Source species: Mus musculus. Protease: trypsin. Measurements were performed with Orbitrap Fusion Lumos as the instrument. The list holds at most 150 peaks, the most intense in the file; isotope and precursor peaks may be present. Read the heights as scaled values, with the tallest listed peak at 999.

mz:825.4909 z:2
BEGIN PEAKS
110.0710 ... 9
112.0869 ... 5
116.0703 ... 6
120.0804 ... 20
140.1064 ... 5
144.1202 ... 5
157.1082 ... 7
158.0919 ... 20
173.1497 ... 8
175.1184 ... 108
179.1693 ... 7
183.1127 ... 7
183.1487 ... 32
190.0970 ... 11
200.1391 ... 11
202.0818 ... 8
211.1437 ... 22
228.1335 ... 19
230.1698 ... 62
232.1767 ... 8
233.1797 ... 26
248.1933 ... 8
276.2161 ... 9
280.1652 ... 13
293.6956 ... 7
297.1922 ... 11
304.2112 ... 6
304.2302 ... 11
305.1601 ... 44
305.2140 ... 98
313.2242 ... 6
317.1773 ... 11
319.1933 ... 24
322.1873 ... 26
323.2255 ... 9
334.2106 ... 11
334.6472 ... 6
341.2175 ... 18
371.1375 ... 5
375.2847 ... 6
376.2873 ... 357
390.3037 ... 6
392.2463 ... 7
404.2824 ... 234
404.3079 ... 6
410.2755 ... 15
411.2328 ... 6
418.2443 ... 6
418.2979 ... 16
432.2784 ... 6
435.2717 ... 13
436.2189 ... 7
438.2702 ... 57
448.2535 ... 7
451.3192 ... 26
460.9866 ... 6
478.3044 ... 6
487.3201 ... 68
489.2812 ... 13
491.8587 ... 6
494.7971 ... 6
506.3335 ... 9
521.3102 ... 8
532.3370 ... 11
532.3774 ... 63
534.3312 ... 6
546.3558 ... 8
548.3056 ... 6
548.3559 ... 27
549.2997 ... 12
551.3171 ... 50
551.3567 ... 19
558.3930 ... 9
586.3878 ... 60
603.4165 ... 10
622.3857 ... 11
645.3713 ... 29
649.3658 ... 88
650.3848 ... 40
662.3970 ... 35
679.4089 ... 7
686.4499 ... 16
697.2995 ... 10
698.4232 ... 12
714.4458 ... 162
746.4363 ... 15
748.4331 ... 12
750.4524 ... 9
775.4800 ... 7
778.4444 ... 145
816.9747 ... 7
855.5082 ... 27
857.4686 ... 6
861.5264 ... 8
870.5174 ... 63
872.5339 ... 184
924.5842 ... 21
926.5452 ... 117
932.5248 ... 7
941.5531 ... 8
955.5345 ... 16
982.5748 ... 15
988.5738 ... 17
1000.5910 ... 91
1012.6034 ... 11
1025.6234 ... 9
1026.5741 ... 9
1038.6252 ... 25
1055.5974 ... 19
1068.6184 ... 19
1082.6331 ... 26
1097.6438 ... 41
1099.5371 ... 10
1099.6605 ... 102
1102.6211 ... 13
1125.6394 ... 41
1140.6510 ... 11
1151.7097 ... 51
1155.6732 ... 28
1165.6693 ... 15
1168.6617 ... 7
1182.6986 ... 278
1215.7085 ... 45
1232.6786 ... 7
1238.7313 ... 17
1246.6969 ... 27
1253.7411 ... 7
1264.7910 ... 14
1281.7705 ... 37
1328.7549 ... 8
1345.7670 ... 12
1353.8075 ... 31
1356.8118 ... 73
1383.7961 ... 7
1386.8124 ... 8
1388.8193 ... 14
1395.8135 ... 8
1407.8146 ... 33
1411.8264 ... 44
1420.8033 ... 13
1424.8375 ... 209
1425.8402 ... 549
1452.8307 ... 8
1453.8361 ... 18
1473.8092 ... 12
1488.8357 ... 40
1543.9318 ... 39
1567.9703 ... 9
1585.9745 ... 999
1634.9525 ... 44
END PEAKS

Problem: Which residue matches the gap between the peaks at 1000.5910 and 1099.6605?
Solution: Taking the difference yields 99.0695, in agreement with valine (V), residue mass 99.0684.

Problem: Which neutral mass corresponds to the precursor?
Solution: 1648.967 Da, where the mass equals 2 times (m/z − 1.00728).

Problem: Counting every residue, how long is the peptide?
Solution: 11 residues long.

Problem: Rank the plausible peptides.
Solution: {"(tmtpro)-VM(ox)VQPINLIFR": 0.99}

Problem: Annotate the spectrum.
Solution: y1 = 175.1184, y2 = 322.1873, y3 = 435.2717, y4 = 548.3559, y5 = 662.3970, y6 = 775.4800, y7 = 872.5339, y8 = 1000.5910, y9 = 1099.6605, y10 = 1246.6969, b1 = 404.2824, b2 = 551.3171, b3 = 650.3848, b4 = 778.4444, b6 = 988.5738, b7 = 1102.6211, b8 = 1215.7085, y1-H2O = 157.1082, y1-NH3 = 158.0919, y2-NH3 = 305.1601, y3-NH3 = 418.2443, y5-NH3 = 645.3713, y7-NH3 = 855.5082, y9-NH3 = 1082.6331, y10-CH4SO = 1182.6986, b2-CH4SO = 487.3201, b3-CH4SO = 586.3878, b4-CH4SO = 714.4458, b6-CH4SO = 924.5842, b7-CH4SO = 1038.6252, b8-CH4SO = 1151.7097, b9-CH4SO = 1264.7910, a1 = 376.2873, a3 = 622.3857, a4 = 750.4524, prec-NH3++ = 816.9747, int INL = 341.2175, int VQPI = 438.2702, int PINLI = 551.3567, int PINLIF = 698.4232, imm R-NH3 = 112.0869, imm F = 120.0804, tag ion = 305.2140